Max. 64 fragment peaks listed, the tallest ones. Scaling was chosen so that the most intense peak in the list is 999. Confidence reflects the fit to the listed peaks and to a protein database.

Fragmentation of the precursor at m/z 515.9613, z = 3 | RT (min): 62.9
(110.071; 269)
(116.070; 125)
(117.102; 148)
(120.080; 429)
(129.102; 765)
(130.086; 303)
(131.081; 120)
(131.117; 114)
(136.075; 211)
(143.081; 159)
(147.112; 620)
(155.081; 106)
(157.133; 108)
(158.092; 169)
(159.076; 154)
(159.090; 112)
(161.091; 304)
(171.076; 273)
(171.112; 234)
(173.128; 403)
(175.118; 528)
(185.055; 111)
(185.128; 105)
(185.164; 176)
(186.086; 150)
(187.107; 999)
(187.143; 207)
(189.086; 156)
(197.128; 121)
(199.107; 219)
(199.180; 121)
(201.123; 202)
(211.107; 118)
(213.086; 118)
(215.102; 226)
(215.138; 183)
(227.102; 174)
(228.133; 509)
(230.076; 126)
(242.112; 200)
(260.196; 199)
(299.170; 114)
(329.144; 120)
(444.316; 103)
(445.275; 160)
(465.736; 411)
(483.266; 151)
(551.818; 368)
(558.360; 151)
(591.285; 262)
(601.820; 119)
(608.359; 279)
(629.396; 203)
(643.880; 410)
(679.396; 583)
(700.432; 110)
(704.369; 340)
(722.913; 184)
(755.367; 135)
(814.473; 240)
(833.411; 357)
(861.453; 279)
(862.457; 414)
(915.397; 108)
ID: TSAALNTVGTVISRR - 90%
Calculated mass: 1544.8635 Da
Precursor error: -0.9 ppm
Cleavages seen: 6 of 14
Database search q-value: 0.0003
From protein: Tpd52 like 2b (TPD52L2, A0A671Z1E7)
Organism: Sparus aurata
Fragment assignments:
- y1-NH3+, 158.092
- a2+, 161.091
- b2-H2O+, 171.076
- y1+, 175.118
- b2+, 189.086
- b3-H2O+, 242.112
- internal ALN, 299.170
- y10++, 551.818
- y11++, 608.359
- y12++, 643.880
- y13++, 679.396
- y14++, 722.913
Likely co-fragmented peptide: DVNAAIANIK (2+, m/z 514.79): y1+ 147.112, b2+ 215.102, y2+ 260.196, b3+ 329.144, y4+ 445.275, y5+ 558.360, y6+ 629.396, y7+ 700.432, y8+ 814.473

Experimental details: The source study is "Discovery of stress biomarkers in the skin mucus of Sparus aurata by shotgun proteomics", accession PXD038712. The specimen is from Sparus aurata. Recorded for this sample: material: skin mucus; treatment: hypoxia. Protease used: trypsin. What were the spectra measured on? Q Exactive.